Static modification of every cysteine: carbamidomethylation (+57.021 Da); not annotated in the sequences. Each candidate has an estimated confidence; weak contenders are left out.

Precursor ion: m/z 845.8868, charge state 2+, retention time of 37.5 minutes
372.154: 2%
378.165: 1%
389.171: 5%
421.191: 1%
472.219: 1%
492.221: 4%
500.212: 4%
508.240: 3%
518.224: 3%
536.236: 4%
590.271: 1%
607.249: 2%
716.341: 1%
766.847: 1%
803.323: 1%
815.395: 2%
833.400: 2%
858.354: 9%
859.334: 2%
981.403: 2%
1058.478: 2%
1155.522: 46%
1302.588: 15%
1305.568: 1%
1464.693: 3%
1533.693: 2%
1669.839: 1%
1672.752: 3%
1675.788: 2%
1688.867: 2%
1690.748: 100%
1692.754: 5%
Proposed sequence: ASTEFPTVGGHDAMDR (high)
Chemical formula: C70H107N21O26S | Calculated monoisotopic mass: 1689.7417 Da | Explained intensity: 86% | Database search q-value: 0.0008 | Taxon: Flavobacterium johnsoniae | Cleavage: one end was not made by the enzyme | Order taken from the database: A1-S2, T3-E4, T7-V8, G9-H11, M14-R16
Marked peaks: 421.191: y3, 492.221: y4, 607.249: y5, 858.354: y8, 1058.478: y10, 1155.522: y11, 1302.588: y12, 766.847: y14^2, 389.171: b4, 536.236: b5, 833.400: b8, 518.224: b5-H2O, 815.395: b8-H2O, 508.240: a5, 1690.748: parent, 378.165: int TEF

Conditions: Biological source: Flavobacterium johnsoniae. The protease used was trypsin. Acquired on timsTOF Pro.